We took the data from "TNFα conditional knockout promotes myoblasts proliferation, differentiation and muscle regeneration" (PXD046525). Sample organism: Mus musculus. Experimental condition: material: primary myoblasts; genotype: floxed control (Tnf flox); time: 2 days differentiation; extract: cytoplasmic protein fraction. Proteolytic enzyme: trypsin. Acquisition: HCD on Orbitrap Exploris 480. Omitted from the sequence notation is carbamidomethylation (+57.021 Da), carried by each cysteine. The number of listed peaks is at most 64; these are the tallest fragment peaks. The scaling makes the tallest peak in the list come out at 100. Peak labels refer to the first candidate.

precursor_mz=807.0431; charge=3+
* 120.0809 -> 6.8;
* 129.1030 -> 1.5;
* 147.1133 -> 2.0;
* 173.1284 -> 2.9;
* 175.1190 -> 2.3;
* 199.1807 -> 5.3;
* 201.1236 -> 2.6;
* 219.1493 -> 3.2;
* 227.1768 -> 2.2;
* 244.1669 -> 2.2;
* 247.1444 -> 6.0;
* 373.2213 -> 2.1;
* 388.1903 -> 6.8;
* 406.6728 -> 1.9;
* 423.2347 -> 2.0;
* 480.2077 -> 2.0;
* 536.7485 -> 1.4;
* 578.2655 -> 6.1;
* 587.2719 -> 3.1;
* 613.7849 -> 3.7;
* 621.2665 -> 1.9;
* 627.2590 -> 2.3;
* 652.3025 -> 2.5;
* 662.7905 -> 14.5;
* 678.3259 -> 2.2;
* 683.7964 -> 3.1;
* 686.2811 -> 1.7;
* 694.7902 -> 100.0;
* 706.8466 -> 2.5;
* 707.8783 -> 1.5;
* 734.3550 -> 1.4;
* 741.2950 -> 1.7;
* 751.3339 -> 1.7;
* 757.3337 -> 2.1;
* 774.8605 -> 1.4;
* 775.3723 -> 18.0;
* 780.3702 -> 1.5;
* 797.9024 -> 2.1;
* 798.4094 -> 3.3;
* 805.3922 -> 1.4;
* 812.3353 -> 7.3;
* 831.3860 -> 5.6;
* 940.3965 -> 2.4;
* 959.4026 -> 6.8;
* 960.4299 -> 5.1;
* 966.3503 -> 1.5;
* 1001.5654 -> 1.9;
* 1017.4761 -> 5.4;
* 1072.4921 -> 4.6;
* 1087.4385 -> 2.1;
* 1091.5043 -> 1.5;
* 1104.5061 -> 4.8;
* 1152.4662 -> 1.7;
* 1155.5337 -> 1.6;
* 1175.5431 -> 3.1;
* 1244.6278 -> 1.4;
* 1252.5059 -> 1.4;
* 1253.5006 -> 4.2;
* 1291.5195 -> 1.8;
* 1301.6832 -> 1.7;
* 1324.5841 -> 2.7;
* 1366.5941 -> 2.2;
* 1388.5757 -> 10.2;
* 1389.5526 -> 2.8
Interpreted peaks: y1 +R at 175.12, y5 at 678.33, y6 +P at 775.37, y6²⁺ at 388.19, y9 +GGQ at 1017.48, y10 +S at 1104.51, y11 +A at 1175.54, b6 at 741.30, b7 +A at 812.34, b7²⁺ at 406.67, b8 +F at 959.40, b8²⁺ at 480.21, b9 +I at 1072.49, b9²⁺ at 536.75, b10²⁺ +T at 587.27, b10-H2O at 1155.53, b10-H2O²⁺ at 578.27, b11-H2O²⁺ at 613.78, F immonium at 120.08
Peptide call: (ac)-MNHTSQAFITAASGGQPPNYER
Confidence: near certain
PTMs: acetylation on the N-terminus
Elemental formula: C103H155N31O35S
Calculated mass: 2418.1023 Da
Precursor mass error: +2.2 ppm
Intensity explained: 28%
From protein: Interferon-induced transmembrane protein 3 (Ifitm3, Q9CQW9)
Observed mass: 2418.107 Da
Likely also present: IIPGFM(ox)CQGGDFTR/2 at m/z 807.88, with b2 at 227.18, y3 at 423.23, y6 at 652.30, y8 at 940.40, y11 at 1291.52, y12 at 1388.58